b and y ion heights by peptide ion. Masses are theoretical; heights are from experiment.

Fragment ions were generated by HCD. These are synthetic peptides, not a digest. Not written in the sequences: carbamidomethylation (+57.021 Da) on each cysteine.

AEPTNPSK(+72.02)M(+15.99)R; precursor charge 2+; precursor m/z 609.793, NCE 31
175.119 10 y1
201.087 21 b2
298.140 6 b3
322.154 4 y2
353.681 5 y5^2+
399.187 3 b4
410.703 10 y6^2+
461.227 17 y7^2+
509.753 100 y8^2+
513.230 3 b5
522.270 2 y3
610.283 64 b6
706.355 56 y5
820.398 26 y6
897.431 1 b8
921.446 12 y7
1018.499 24 y8
1044.467 1 b9

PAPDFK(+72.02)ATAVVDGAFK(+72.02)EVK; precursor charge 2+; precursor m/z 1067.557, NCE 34
147.113 100 y1
169.097 84 b2
381.177 54 b4
575.340 46 y4
722.408 42 y5
799.398 45 b7
850.467 63 y7
965.494 64 y8
1064.562 100 y9
1163.631 52 y10
1234.668 52 y11
1406.753 66 y13

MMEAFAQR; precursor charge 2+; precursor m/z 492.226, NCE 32
175.119 54 y1
263.088 27 b2
303.178 3 y2
374.215 15 y3
392.131 7 b3
463.168 1 b4
521.283 23 y4
592.320 52 y5
721.363 100 y6
852.403 33 y7

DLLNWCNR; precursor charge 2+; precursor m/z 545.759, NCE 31
175.119 100 y1
229.118 80 b2
289.162 5 y2
342.202 11 b3
375.161 3 y5^2+
431.703 4 y6^2+
449.193 29 y3
456.245 20 b4
635.272 55 y4
642.325 5 b5
749.315 67 y5
802.355 1 b6
862.399 42 y6

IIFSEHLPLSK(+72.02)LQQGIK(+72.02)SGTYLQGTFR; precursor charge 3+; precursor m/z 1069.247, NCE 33
175.119 9 y1
227.175 14 b2
322.187 7 y2
374.244 2 b3
423.235 2 y3
480.257 22 y4
590.318 4 b5
608.315 18 y5
665.344 3 y11^2+
669.377 2 b11^2+
721.399 18 y6
727.377 26 b6
840.461 56 b7
882.488 11 b15^2+
884.462 18 y7
937.514 4 b8
985.510 16 y8
1042.532 53 y9
1050.598 17 b9
1129.564 100 y10
1137.630 7 b10
1329.680 73 y11
1337.746 15 b11
1442.764 11 y12
1442.776 11 b25^2+
1450.830 14 b12
1499.785 37 y13
1578.889 9 b13
1627.844 13 y14
1706.948 3 b14
1755.902 7 y15
1763.969 5 b15
1877.053 4 b16

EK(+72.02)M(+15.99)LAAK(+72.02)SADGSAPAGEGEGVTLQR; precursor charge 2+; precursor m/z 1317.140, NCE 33
175.119 26 y1
330.166 20 b2
673.399 28 y6
859.463 17 y8
1116.564 15 y11
1213.617 100 y12
1428.708 32 y15
1543.735 27 y16
1614.772 17 y17
1701.804 24 y18

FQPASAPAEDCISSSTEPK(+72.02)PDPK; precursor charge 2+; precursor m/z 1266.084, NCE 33
147.113 11 y1
244.166 100 y2
276.134 40 b2
456.245 45 y4
753.414 48 y6
1070.536 15 y9
1244.600 16 y11

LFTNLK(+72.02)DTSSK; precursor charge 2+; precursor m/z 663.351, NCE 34
147.113 19 y1
234.145 11 y2
261.160 42 b2
269.129 3 y5^2+
321.177 15 y3
362.207 8 b3
422.225 36 y4
425.729 3 y7^2+
482.751 3 y8^2+
533.275 3 y9^2+
537.251 44 y5
589.334 3 b5
737.368 71 y6
850.452 37 y7
964.495 51 y8
1065.542 100 y9
1212.611 15 y10

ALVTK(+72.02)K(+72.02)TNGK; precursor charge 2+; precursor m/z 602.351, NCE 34
147.113 10 y1
185.128 74 b2
204.134 11 y2
284.197 11 b3
318.177 17 y3
385.245 6 b4
410.232 8 y6^2+
419.225 34 y4
460.756 22 y7^2+
510.290 7 y8^2+
619.341 49 y5
819.457 38 y6
920.505 100 y7
1019.573 52 y8